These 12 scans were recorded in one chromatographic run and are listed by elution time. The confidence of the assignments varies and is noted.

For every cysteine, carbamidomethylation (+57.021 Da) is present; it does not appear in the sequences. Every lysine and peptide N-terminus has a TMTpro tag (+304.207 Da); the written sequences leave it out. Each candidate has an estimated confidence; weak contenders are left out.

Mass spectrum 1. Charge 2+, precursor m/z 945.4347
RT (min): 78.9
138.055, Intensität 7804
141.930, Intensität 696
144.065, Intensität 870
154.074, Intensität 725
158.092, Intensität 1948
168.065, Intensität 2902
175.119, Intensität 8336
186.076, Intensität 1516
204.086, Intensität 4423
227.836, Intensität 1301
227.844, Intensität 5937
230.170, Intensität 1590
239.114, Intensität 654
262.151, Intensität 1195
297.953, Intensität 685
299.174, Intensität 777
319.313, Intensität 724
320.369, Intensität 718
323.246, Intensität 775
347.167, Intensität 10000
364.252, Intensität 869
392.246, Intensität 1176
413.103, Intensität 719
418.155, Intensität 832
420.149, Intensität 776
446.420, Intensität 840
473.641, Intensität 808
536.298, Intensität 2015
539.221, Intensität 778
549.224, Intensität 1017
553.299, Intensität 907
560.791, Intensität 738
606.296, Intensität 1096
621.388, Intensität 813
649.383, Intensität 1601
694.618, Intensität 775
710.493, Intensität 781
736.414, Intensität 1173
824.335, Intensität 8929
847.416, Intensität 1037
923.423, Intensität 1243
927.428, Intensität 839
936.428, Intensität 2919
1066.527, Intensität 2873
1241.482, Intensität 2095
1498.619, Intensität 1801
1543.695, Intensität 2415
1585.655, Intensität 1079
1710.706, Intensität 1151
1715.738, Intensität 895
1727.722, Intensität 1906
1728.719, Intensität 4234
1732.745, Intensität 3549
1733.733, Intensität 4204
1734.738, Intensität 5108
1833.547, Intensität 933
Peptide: SSGISSQN[Deamidated]SSTSDGDR
Estimated probability: 0.98
Other contenders: nothing close
Peak identities:
y1-NH3	158.09
y1	175.12
y3	347.17
a1	364.25
b1	392.25
int(SSQN[Deamidated])	418.16
b3	536.30
y5	549.22
a4	621.39
b4	649.38
b5	736.41
y8	824.34
precursor-H2O++	936.43
b8	1066.53
y12	1241.48
y15	1498.62
b13	1543.70
b15	1715.74

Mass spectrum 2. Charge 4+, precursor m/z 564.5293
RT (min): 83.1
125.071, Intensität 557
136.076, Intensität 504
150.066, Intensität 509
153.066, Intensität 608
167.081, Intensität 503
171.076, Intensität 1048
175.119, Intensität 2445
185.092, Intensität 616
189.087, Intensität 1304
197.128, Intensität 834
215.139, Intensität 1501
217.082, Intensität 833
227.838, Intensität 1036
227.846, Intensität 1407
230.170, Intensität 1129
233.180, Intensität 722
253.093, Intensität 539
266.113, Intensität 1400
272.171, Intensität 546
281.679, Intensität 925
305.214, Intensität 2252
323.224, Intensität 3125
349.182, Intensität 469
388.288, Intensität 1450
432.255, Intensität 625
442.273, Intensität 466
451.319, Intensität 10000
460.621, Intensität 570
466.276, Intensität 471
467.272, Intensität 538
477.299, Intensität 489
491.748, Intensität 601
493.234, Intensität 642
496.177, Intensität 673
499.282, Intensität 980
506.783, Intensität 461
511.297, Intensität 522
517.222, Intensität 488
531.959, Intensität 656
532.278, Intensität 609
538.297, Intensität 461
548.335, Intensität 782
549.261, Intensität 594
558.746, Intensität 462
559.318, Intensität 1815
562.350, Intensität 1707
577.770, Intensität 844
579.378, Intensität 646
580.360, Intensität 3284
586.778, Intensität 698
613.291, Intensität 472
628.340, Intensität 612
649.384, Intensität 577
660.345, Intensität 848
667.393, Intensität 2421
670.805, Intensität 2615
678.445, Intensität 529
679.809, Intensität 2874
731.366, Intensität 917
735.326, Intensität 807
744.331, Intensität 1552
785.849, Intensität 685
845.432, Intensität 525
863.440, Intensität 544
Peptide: ELNSN[Deamidated]HDGADETSEK
Estimated probability: 0.50
Other contenders: ELN[Deamidated]SNHDGADETSEK, probability 0.45
Peak identities (best match):
int(TS-H2O)	171.08
int(TS)	189.09
int(SE)	217.08
int(N[Deamidated]H)	253.09
y2-H2O++	281.68
whole tag	305.21
y1	451.32
b6-H2O++	491.75
b7-H2O++	549.26
y2-H2O	562.35
b8-H2O++	577.77
y2	580.36
b8++	586.78
b9-H2O++	613.29
y3-H2O	649.38
y3	667.39
b10-H2O++	670.81
b10++	679.81
b11-H2O++	735.33
b11++	744.33
b12-H2O++	785.85
b5-H2O	845.43
b5	863.44

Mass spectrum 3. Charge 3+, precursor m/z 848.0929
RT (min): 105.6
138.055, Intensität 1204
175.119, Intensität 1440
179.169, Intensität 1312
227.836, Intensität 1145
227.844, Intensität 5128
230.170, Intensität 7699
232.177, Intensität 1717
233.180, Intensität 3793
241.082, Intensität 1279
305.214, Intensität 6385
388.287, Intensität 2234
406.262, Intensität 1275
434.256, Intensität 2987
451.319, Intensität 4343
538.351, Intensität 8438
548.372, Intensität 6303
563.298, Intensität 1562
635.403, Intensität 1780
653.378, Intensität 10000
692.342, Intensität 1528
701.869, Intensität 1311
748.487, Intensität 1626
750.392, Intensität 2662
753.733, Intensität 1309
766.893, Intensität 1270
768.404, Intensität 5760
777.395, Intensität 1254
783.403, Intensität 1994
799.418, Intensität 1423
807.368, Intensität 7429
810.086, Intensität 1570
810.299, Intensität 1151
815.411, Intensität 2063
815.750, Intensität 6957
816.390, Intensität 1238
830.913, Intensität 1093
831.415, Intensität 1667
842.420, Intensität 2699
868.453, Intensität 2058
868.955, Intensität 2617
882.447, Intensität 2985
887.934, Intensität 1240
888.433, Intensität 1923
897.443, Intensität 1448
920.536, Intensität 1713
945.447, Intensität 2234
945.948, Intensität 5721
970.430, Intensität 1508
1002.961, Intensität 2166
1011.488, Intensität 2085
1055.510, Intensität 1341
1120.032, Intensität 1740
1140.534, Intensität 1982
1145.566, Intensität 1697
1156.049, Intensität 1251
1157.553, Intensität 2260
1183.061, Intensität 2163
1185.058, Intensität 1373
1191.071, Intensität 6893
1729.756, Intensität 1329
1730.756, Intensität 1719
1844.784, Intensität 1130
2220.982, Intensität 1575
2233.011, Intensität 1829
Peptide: EEEDYKEENN[Deamidated]DSK
Estimated probability: 0.98
Other contenders: nothing close
Peak identities:
whole tag	305.21
a1	406.26
b1	434.26
y1	451.32
y2	538.35
b2	563.30
y3	653.38
b3	692.34
b6++	701.87
y4-H2O	750.39
y4	768.40
b4	807.37
b8++	830.91
b8++ M+1	831.42
precursor-NH3+++	842.42
y9++	868.45
y9++ M+1	868.96
y5	882.45
b9++	887.93
b9++ M+1	888.43
b10++	945.45
b5	970.43
b11++	1002.96
y6	1011.49
y7	1140.53

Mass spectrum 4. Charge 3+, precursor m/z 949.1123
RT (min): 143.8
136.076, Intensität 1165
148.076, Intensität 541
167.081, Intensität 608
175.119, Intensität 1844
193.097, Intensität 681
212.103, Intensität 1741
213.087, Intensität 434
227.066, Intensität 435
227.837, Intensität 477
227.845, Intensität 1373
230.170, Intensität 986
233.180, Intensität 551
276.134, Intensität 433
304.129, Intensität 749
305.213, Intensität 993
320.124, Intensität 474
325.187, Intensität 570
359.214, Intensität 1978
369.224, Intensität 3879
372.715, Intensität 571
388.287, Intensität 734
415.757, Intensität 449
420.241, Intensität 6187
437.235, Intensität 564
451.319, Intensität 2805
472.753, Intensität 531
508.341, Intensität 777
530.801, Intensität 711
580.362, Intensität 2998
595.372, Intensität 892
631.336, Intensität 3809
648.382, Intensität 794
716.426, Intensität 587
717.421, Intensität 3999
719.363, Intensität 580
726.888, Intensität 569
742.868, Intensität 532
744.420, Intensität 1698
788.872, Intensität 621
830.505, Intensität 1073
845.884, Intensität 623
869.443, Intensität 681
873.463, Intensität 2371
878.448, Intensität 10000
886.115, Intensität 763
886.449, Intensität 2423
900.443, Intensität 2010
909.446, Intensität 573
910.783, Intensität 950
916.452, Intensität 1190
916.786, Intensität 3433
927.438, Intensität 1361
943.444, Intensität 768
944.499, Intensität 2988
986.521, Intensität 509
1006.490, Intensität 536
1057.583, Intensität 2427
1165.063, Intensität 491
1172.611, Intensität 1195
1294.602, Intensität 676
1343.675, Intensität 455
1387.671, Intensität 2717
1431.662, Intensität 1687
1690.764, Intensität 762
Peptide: DPNIEALN[Deamidated]GNCS[Phospho]DTEIHEK
Estimated probability: 0.85
Other contenders: nothing close
Peak identities:
int(PN)	212.10
whole tag	305.21
int(PNI)	325.19
y3++	359.21
y4++	415.76
b1	420.24
y1	451.32
y6++	530.80
y2	580.36
b3	631.34
a4	716.43
y3	717.42
b4	744.42
y4	830.51
y12-H3PO4++	845.88
b5	873.46
precursor-H3PO4+++	916.45
precursor-H3PO4+++ M+1	916.79
precursor-NH3+++	943.44
b6	944.50
b7	1057.58
b8	1172.61
b10	1343.68
y12-H3PO4	1690.76

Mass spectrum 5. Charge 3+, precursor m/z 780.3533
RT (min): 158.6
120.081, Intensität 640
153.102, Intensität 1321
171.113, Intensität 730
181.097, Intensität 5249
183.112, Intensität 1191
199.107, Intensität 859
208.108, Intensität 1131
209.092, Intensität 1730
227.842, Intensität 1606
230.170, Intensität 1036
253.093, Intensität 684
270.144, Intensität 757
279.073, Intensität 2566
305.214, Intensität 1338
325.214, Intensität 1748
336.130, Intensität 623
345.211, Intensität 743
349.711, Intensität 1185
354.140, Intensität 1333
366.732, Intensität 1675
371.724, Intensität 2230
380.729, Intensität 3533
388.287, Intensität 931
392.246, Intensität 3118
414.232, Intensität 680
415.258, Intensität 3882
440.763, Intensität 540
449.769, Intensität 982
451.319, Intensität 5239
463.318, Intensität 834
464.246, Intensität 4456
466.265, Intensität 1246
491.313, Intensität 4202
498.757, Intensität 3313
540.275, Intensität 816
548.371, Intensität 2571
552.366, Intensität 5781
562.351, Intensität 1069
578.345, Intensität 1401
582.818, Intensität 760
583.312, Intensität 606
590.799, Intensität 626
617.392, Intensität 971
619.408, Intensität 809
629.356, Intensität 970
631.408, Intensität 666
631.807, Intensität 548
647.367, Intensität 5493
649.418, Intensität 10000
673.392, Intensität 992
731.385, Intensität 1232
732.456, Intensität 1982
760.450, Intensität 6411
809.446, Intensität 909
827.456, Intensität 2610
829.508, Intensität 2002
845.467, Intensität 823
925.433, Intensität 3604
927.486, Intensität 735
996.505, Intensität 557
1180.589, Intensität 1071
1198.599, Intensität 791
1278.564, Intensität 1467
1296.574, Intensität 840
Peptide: SVSS[Phospho]PTS[Phospho]SNTPT[Phospho]PTK
Estimated probability: 0.30
Other contenders: SVSS[Phospho]PTSS[Phospho]NTPT[Phospho]PTK, probability 0.25; SVSS[Phospho]PTSSNT[Phospho]PT[Phospho]PTK, probability 0.20; SVSS[Phospho]PT[Phospho]SSNTPT[Phospho]PTK, probability 0.15
Peak identities (best match):
int(PT-CO)	171.11
int(PT-H2O)	181.10
int(PT)	199.11
int(PT[Phospho])	279.07
whole tag	305.21
y3++	325.21
y4-H3PO4++	366.73
b1	392.25
y5-H3PO4++	415.26
y1	451.32
a2	463.32
y5++	464.25
b2	491.31
y2	552.37
b3	578.35
y3-H2O	631.41
b4-H3PO4	647.37
y3	649.42
y4-H3PO4	732.46
y5-H3PO4	829.51
b6-H3PO4	845.47
b6-H2O	925.43
y5	927.49

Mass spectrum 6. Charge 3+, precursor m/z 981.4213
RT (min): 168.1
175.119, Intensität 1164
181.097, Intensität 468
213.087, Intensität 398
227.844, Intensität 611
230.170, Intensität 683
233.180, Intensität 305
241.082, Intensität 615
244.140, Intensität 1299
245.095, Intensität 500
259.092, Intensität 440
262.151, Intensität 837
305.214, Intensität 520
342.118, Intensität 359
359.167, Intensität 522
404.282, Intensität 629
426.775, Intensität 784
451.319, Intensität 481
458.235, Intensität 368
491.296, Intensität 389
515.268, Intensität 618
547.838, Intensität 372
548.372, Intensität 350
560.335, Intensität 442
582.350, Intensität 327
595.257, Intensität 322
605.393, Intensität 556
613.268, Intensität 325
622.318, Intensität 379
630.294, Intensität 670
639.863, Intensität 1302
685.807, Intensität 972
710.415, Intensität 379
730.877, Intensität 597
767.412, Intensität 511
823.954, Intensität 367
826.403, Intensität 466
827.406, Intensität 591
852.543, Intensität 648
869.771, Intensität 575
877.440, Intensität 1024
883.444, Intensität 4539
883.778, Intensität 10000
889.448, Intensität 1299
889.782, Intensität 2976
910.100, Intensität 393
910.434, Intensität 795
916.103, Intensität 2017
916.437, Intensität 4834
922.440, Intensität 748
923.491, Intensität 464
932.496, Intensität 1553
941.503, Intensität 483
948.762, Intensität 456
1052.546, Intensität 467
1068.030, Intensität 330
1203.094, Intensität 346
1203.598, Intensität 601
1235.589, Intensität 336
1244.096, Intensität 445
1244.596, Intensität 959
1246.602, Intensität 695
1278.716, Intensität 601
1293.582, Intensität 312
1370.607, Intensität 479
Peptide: KDELS[Phospho]DWS[Phospho]LAGEDDRDS[Phospho]R
Estimated probability: 0.98
Other contenders: nothing close
Peak identities:
y1	175.12
y2-H3PO4	244.14
whole tag	305.21
y2	342.12
y3-H3PO4	359.17
b2++	426.78
b3++	491.30
y4-H3PO4	515.27
b4++	547.84
b5-H3PO4++	582.35
y5-H3PO4	630.29
b6-H3PO4++	639.86
b2	852.54
precursor-H3PO4+++	948.76
b6-H3PO4	1278.72

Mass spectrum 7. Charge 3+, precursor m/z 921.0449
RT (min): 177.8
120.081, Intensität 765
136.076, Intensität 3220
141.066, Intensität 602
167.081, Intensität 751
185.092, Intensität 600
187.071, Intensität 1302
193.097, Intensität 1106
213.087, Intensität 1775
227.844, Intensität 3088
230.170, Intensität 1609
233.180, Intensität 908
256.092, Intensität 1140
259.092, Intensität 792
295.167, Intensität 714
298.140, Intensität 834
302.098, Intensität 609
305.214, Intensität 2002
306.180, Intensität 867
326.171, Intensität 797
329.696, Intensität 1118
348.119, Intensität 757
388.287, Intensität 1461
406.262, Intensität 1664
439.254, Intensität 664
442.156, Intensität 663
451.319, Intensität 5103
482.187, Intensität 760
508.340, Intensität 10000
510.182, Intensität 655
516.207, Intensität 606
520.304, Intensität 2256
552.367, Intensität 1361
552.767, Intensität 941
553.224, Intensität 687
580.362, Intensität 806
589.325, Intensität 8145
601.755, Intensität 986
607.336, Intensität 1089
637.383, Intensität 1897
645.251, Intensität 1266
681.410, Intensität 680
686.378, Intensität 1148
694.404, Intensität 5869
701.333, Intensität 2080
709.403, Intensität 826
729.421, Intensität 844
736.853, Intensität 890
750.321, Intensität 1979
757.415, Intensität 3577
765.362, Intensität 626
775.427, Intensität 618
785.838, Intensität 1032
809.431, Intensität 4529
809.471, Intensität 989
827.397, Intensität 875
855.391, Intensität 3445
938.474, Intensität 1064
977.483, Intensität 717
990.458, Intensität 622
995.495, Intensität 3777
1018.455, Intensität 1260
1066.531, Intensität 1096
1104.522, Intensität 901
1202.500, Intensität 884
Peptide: TNS[Phospho]PAYS[Phospho]DIS[Phospho]DAGEDGEGK
Estimated probability: 0.90
Other contenders: nothing close
Peak identities:
Y immonium	136.08
int(DA)	187.07
int(GED)	302.10
whole tag	305.21
b1	406.26
y1	451.32
y2	508.34
b2	520.30
b3-H3PO4	589.33
y3	637.38
b4-H3PO4	686.38
y4	694.40
b5-H3PO4	757.42
y5	809.43
a5	827.40
b5	855.39
y6	938.47
y7-H2O	977.48
a6	990.46
y7	995.50
b6	1018.46
y8	1066.53
b8-H3PO4	1202.50

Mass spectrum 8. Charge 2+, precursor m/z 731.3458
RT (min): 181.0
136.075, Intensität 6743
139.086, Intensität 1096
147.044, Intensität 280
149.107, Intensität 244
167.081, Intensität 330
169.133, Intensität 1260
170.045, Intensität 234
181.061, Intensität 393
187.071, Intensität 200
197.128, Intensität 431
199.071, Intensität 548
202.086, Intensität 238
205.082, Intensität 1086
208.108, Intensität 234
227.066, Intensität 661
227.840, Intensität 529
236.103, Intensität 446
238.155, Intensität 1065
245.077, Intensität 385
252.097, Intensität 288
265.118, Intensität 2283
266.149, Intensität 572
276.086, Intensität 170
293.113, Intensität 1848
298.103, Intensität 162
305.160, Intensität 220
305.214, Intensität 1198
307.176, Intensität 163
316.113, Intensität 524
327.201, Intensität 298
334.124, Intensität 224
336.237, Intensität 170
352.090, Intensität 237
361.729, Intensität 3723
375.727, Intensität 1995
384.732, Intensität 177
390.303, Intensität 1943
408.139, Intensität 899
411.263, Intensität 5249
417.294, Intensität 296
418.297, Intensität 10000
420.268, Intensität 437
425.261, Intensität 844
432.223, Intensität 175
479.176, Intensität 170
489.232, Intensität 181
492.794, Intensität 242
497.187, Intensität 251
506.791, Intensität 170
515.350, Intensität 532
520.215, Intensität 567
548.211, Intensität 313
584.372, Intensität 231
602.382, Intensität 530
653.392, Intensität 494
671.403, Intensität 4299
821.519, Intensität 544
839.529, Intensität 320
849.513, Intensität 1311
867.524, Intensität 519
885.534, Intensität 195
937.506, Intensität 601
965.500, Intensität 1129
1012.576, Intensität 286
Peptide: LPSS[Phospho]PVYEDA
Estimated probability: 0.98
Other contenders: nothing close
Peak identities:
Y immonium	136.08
int(PV-CO)	169.13
y2-H2O	187.07
int(PV)	197.13
y2	205.08
int(ED-H2O)	227.07
int(ED)	245.08
int(YE-CO)	265.12
int(YE)	293.11
whole tag	305.21
y3-H2O	316.11
y3	334.12
int(PSS[Phospho])	352.09
a1	390.30
int(YED)	408.14
b1	418.30
y4-H2O	479.18
int(PVYE)	489.23
y4	497.19
b2	515.35
int(PSS[Phospho]PV)	548.21
b3-H2O	584.37
b3	602.38
b4-H3PO4	671.40
b6-H3PO4	867.52
a6	937.51
b6	965.50

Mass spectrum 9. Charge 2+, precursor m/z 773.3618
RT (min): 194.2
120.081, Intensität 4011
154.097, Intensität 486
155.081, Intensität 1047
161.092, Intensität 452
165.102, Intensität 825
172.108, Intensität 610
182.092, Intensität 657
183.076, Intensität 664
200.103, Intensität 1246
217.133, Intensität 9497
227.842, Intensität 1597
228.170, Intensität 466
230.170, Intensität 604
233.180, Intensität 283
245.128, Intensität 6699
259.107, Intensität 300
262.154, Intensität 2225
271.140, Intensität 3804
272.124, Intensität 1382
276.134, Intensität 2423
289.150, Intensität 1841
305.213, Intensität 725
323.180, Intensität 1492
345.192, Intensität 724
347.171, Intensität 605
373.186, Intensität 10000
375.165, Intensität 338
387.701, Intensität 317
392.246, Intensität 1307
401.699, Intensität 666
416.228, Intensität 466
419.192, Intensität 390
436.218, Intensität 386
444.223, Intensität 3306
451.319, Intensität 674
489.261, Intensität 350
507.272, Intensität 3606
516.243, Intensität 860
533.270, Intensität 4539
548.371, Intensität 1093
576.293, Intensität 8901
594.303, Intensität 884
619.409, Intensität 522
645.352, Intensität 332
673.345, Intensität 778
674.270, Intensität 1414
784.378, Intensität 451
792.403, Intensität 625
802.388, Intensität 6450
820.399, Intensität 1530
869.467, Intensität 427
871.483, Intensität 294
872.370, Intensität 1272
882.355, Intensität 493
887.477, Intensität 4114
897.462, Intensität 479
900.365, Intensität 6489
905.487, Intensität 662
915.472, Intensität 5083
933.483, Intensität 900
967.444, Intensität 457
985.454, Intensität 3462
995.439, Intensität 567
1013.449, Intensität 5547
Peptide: SDS[Phospho]PEIPFQAA
Estimated probability: 0.99
Other contenders: nothing close
Peak identities:
F immonium	120.08
y2	161.09
int(QA-CO)	172.11
int(QA)	200.10
int(PF-CO)	217.13
int(PF)	245.13
y3-H2O	271.14
y3-NH3	272.12
int(FQ)	276.13
y3	289.15
whole tag	305.21
int(FQA)	347.17
int(PFQ)	373.19
b1	392.25
y4-NH3	419.19
y4	436.22
int(PFQA)	444.22
b2-H2O	489.26
b2	507.27
y5-NH3	516.24
y5	533.27
b3-H3PO4	576.29
b4-H3PO4	673.35
b3	674.27
b5-H3PO4	802.39
a5	872.37
b5-H2O	882.36
b5	900.37
b6-H3PO4	915.47
a6	985.45
b6-H2O	995.44
b6	1013.45

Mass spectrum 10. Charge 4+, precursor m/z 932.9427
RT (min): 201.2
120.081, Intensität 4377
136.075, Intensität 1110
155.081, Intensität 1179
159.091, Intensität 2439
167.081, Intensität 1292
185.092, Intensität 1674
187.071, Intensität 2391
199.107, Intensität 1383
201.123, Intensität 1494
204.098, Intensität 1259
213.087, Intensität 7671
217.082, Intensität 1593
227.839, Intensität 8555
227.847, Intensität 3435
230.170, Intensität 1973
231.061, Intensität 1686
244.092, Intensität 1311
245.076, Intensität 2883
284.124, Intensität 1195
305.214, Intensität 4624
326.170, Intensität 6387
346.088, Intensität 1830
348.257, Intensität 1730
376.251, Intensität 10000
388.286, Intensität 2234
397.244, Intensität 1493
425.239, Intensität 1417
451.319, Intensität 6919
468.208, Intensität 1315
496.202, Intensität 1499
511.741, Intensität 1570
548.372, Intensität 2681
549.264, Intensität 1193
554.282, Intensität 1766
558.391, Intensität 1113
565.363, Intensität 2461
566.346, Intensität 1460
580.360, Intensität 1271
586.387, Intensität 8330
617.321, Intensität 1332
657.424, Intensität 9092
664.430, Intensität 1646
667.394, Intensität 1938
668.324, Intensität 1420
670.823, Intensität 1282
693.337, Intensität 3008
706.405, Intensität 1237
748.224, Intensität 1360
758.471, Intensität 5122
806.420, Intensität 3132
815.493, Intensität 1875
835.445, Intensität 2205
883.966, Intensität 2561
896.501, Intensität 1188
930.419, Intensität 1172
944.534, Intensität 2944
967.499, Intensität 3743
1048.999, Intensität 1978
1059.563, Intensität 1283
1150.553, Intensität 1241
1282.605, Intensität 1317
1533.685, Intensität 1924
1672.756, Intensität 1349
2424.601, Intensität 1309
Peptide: APLATGEDDDDEVPDLVENFDEASKN[Deamidated]EAN
Estimated probability: 0.80
Other contenders: APLATGEDDDDEVPDLVENFDEASKNEAN[Deamidated], probability 0.05
Peak identities (best match):
F immonium	120.08
y2-NH3	187.07
y2	204.10
whole tag	305.21
int(EVP)	326.17
int(DDD)	346.09
a1	348.26
b1	376.25
int(VPDL)	425.24
int(PDLVE)	554.28
a3	558.39
b3	586.39
b4	657.42
int(PDLVEN)	668.32
int(ASKN[Deamidated])	706.41
b5	758.47
b6	815.49
b7	944.53
y6	967.50
y16++	1049.00
b8	1059.56
y8-NH3	1150.55
y9	1282.61
b12	1533.69
y12	1672.76

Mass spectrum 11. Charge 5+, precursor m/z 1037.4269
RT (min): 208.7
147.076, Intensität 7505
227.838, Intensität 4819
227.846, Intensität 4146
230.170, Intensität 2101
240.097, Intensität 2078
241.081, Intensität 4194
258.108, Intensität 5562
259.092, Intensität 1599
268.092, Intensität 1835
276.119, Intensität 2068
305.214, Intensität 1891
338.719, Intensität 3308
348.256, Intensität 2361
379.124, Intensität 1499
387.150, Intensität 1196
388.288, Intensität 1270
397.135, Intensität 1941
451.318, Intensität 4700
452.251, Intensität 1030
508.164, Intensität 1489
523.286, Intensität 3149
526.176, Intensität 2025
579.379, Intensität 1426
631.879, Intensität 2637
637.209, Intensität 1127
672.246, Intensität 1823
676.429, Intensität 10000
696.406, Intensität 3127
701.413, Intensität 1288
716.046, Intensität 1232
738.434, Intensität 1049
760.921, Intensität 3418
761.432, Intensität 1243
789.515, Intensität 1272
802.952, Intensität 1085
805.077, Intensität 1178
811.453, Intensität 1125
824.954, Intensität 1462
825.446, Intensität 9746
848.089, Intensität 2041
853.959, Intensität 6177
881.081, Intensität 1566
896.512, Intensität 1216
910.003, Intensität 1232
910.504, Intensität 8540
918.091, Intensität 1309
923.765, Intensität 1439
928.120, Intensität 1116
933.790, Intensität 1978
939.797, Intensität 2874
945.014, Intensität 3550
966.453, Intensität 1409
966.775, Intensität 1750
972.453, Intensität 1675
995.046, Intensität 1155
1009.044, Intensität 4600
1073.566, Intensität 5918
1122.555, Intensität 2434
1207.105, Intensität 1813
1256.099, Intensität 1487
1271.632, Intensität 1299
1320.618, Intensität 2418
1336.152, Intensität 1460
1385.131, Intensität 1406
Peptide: M[Oxidation]APPPKEVEEDS[Phospho]EDEEMS[Phospho]EDEEDDS[Phospho]S[Phospho]GEEVVIPQK
Estimated probability: 0.40
Other contenders: nothing close
Peak identities:
whole tag	305.21
y3++	338.72
y1	451.32
b1	452.25
b2	523.29
y2	579.38
y3	676.43
y4	789.52

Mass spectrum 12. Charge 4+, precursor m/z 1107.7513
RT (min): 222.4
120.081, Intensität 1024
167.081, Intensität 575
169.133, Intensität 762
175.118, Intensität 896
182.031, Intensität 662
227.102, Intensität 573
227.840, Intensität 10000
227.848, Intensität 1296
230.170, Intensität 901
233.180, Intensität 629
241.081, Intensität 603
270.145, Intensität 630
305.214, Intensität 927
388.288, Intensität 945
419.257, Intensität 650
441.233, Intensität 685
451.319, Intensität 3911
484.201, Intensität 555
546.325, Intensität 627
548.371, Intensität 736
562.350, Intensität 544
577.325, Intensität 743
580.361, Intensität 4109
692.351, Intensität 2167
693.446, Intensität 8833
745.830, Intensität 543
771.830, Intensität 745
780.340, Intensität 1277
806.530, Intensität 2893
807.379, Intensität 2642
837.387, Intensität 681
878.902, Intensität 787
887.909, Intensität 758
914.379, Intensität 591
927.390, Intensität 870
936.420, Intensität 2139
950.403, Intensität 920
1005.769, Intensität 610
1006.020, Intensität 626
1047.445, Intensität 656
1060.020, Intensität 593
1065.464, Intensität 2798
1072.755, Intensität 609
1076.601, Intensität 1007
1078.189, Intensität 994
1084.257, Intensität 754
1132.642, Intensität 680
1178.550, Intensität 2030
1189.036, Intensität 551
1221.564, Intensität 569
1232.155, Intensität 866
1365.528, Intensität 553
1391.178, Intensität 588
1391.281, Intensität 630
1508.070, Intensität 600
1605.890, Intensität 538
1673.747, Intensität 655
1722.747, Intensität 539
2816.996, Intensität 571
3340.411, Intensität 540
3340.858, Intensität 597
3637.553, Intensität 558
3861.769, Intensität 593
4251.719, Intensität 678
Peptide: no peptide assigned

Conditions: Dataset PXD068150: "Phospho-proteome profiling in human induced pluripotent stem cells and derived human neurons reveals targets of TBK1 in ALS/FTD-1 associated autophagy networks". Sample source (organism): Homo sapiens. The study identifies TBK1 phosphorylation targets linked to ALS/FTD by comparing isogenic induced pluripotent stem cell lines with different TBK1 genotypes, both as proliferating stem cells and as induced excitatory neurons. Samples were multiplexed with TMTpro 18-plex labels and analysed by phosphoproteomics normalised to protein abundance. Cell pellets lysed in guanidine HCl, reduced, alkylated, LysC/trypsin digested, TMTpro 18-plex labelled and pooled; TiO2 phosphopeptide enrichment with flow-through kept; high-pH reversed-phase fractionation; Orbitrap LC-MS/MS with HCD MS2. Recorded for this sample: method: TMTpro 18-plex, Orbitrap HCD MS2. Digestion: trypsin. Fragmentation was done with HCD.